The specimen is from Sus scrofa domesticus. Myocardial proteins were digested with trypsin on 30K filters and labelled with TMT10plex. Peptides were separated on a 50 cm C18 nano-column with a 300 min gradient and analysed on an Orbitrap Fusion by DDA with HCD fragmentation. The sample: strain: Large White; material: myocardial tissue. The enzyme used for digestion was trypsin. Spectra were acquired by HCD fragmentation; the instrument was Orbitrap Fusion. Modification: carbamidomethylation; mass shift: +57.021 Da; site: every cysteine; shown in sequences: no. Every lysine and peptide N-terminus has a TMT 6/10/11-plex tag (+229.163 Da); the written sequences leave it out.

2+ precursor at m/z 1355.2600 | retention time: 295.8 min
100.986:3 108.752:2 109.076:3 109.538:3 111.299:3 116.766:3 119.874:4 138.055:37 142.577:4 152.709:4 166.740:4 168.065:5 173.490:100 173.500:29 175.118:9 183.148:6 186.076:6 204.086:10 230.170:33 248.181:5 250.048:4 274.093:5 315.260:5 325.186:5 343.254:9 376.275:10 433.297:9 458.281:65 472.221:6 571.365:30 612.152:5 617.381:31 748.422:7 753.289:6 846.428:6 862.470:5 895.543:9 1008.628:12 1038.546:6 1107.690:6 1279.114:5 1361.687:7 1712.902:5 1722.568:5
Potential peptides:
1. LDLPINLVGLAPLCENMPSGK	99%
Molecular formula: C115[13C]8H207N27[15N]2O34S2; Theoretical neutral mass: 2708.5011 Da; Precursor error: +1.6 ppm; Bonds covered: 12 of 20; Observed mass: 2708.505 Da; Residues whose order the peaks leave open: P4-N6, G9-A11, P12-E15, P18-S19
Ion assignments: 458.28 b2, 230.17 tag ion, 617.38 y4, 571.37 b3, 1008.63 b7, 376.28 y1, 433.30 y2, 343.25 b1, 895.54 b6, 1361.69 y10, 748.42 y5, 1107.69 b8, 315.26 a1, 325.19 internal-PIN, 862.47 y6